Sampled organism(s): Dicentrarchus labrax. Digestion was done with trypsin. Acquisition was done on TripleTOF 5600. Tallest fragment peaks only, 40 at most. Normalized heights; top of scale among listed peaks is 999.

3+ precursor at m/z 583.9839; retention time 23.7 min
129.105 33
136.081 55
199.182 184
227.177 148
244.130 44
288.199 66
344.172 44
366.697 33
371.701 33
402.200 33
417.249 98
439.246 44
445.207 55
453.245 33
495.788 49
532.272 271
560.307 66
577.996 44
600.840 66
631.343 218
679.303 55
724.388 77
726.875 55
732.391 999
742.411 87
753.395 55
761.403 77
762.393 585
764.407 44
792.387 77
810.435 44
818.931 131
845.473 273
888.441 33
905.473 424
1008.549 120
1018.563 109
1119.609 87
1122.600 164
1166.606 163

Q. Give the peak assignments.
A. 288.199 (y2), 417.249 (y3), 532.272 (y4), 631.343 (y5), 732.391 (y6), 366.697 (y6(2+)), 845.473 (y7), 1008.549 (y8), 1122.600 (y9), 726.875 (y12(2+)), 762.393 (y13(2+)), 818.931 (y14(2+)), 227.177 (b2), 742.411 (b7), 371.701 (b7(2+)), 905.473 (b8), 453.245 (b8(2+)), 1018.563 (b9), 1119.609 (b10), 560.307 (b10(2+)), 753.395 (y13-18(2+)), 724.388 (b7-18), 888.441 (b8-17), 600.840 (b11-18(2+)), 199.182 (a2), 244.130 (int(DK)), 402.200 (int(ASDK)), 445.207 (int(SDKN))

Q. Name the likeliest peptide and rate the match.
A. ILASDKNYITVDELR
Estimated confidence: confident

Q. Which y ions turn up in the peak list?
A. y2, y3, y4, y5, y6, y7, y8, y9, y12, y13 and y14.

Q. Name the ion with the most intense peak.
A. The ion y6 gives the peak at m/z 732.391; it corresponds to the last 6 residues (TVDELR), charge 1+.